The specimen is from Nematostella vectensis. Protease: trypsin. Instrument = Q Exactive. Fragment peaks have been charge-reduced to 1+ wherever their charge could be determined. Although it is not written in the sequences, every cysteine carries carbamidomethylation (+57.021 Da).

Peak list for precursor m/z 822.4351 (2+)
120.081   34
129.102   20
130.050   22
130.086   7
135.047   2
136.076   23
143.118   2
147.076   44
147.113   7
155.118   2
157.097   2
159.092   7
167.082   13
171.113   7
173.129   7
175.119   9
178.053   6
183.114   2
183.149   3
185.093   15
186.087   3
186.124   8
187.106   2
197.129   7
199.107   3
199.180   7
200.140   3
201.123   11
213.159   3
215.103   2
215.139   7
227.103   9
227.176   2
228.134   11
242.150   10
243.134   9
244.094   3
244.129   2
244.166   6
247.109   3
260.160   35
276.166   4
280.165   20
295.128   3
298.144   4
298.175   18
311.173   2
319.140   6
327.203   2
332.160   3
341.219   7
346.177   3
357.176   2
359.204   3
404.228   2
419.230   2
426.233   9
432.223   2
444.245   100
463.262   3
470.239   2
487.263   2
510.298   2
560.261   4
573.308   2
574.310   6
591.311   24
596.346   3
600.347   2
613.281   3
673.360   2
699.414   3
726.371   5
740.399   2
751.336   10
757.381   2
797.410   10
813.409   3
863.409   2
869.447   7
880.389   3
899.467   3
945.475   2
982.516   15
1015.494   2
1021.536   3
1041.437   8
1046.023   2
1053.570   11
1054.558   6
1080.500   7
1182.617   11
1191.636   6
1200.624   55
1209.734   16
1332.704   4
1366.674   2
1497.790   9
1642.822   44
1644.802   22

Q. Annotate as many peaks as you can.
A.
147.076 y1 +Q
260.160 y2 +L
444.245 y4 +PS
591.311 y5 +F
186.124 b2 +GK
596.346 b6
740.399 b8 +GS
869.447 b9 +E
982.516 b10 +I
1053.570 b11 +A
1200.624 b12 +F
1497.790 b15 +PSL
130.050 y1-NH3
242.150 y2-H2O
243.134 y2-NH3
426.233 y4-H2O
573.308 y5-H2O
1182.617 b12-H2O
1366.674 b14-H2O
143.118 IG-CO internal
157.097 PS-CO internal
167.082 PS-H2O internal
171.113 IG internal
173.129 SL-CO internal
183.114 SL-H2O internal
185.093 PS internal
199.107 PE-CO internal
200.140 KA internal
201.123 SL internal
227.103 PE internal
280.165 PSL-H2O internal
298.175 PSL internal
332.160 FPS internal
613.281 PEIGSE internal
120.081 imm(F)

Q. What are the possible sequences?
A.
#1 GKAPEIGSEIAFPSLQ (99%)

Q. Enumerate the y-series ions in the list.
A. y1, y2, y4 and y5.